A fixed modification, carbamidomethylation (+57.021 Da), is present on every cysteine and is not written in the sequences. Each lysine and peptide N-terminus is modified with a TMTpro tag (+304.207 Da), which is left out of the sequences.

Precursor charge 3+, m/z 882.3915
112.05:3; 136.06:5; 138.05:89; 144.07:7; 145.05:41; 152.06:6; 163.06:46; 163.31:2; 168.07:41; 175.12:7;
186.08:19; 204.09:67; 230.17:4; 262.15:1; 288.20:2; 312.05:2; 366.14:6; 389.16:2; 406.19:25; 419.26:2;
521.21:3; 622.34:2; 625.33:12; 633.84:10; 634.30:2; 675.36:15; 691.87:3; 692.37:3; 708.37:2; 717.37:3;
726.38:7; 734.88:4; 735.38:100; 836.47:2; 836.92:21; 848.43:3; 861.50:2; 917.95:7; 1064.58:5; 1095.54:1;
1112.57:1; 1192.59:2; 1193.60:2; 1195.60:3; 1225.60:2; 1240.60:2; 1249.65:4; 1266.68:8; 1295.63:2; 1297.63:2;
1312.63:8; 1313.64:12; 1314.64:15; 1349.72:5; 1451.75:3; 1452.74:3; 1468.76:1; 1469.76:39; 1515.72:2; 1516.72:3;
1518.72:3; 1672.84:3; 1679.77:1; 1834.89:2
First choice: N[+1378.4757]ITLDCAR - 0.90
Modified residues: an N-glycan of composition HexNAc2Hex6 on N1; Monoisotopic mass: 2644.1480 Da; Mass error: +1.8 ppm; Explained intensity: 65%; Backbone bonds with an ion: 5 of 7; Neutral mass: 2644.153 Da
Labelled peaks: 138.05 is oxonium HexNAc fragment | 144.07 is oxonium HexNAc fragment | 168.07 is oxonium HexNAc-2H2O | 175.12 is y1 | 186.08 is oxonium HexNAc-H2O | 204.09 is oxonium HexNAc | 366.14 is oxonium HexHexNAc | 389.16 is y3-17 | 406.19 is y3 | 419.26 is b1 | 521.21 is y4 | 633.84 is Y0^2 | 634.30 is y5 | 735.38 is Y1^2 | 836.92 is Y2^2 | 848.43 is y7 | 861.50 is b5 | 917.95 is Y3^2 | 1266.68 is Y0 | 1469.76 is Y1 | 1672.84 is Y2 | 1834.89 is Y3

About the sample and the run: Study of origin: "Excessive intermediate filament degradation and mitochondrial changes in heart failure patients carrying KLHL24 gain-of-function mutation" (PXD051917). Organism: Homo sapiens. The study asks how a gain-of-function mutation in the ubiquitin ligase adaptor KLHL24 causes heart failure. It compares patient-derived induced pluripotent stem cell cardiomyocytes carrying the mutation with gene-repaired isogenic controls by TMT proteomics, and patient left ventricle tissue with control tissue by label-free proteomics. Protein cleavage by trypsin. MS/MS on Orbitrap Exploris 480, fragmentation by HCD.